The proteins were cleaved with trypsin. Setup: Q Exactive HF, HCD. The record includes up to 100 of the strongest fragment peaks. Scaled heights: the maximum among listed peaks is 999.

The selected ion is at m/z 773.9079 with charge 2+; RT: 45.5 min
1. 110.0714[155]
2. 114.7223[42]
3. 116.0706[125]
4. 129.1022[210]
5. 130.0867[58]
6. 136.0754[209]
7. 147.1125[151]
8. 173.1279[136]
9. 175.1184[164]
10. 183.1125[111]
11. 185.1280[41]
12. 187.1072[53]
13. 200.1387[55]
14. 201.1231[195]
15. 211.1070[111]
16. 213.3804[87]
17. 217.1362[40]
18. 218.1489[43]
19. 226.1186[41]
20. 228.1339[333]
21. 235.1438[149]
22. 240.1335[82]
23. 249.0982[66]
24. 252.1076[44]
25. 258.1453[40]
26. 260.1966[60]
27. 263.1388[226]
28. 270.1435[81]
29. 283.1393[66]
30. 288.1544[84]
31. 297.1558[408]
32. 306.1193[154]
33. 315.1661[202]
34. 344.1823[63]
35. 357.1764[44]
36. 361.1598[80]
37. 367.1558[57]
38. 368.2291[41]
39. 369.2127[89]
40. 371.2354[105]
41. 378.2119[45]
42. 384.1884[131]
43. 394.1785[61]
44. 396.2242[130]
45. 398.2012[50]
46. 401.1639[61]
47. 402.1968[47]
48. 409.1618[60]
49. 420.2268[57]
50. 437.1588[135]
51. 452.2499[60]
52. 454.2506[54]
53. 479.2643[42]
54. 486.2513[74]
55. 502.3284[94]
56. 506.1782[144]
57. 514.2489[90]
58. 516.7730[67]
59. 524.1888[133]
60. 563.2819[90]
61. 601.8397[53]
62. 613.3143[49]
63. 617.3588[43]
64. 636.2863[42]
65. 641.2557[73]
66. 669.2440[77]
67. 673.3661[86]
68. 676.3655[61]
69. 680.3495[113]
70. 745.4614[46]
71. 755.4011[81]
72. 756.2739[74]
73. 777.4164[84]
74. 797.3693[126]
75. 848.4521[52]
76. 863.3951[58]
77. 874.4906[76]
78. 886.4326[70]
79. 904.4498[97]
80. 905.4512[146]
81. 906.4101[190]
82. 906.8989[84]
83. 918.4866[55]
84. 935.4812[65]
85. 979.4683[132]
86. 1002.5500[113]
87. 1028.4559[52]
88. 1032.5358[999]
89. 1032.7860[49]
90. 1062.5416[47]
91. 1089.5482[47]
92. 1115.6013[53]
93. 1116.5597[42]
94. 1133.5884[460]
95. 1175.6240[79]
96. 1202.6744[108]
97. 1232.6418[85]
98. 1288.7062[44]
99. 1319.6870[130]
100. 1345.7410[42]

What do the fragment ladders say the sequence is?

Given a precursor m/z of 773.9079 and a charge of 2+, the neutral mass equals 1545.801 Da.

y series, reading in from the C-terminus, initial value water plus a proton (19.018):
y1 147.1125: +128.0947 = K
y2 218.1489: +71.0364 = A
y4 420.2268: +202.0779 = maybe A + M, or C + V, or D + S, or T + T; order not shown
y5 563.2819: +143.0551 = E(+14.02)
y6 676.3655: +113.0836 = L/I
y7 777.4164: +101.0509 = T
y8 848.4521: +71.0357 = A
y9 935.4812: +87.0291 = S
y10 1032.5358: +97.0546 = P
y11 1133.5884: +101.0526 = T
y12 1232.6418: +99.0534 = V
y13 1319.6870: +87.0452 = S
Intact peptide (MH+) less the final y ion: 227.12 = maybe A + R, or L/I + N, or Q + V; order not shown

b series, N-terminal end first, starting from the mass of a proton (1.007):
b2 228.1339: +227.1266 = maybe A + R, or L/I + N, or Q + V; order not shown
b3 315.1661: +87.0322 = S

These steps get as far as [227.1266 Da]SVTPSATLE[Methyl][202.0779 Da]AK, leaving the gaps open. Mass does not tell L from I, so L stands for either.

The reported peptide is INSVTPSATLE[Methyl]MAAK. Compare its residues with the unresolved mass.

- IN: calculated 227.127, observed 227.1266
- MA: calculated 202.078, observed 202.0779
Peptide mass: 1545.807 Da (calculated).

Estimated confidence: 90%
Ions assigned: {"y1": 147.11, "y2": 218.15, "y4": 420.23, "y5": 563.28, "y6": 676.37, "y7": 777.42, "y8": 848.45, "y9": 935.48, "y10": 1032.54, "y10 2+": 516.77, "y11": 1133.59, "y12": 1232.64, "y13": 1319.69, "b2": 228.13, "b3": 315.17, "y1-H2O": 129.10, "y1-NH3": 130.09, "y2-NH3": 201.12, "y11-NH3": 1116.56, "b2-NH3": 211.11, "b3-H2O": 297.16, "b4-H2O": 396.22, "a2": 200.14, "SVT-H2O internal": 270.14, "SVT internal": 288.15, "TPSA internal": 357.18, "NSVT internal": 402.20, "PSATLE[Methyl] internal": 613.31}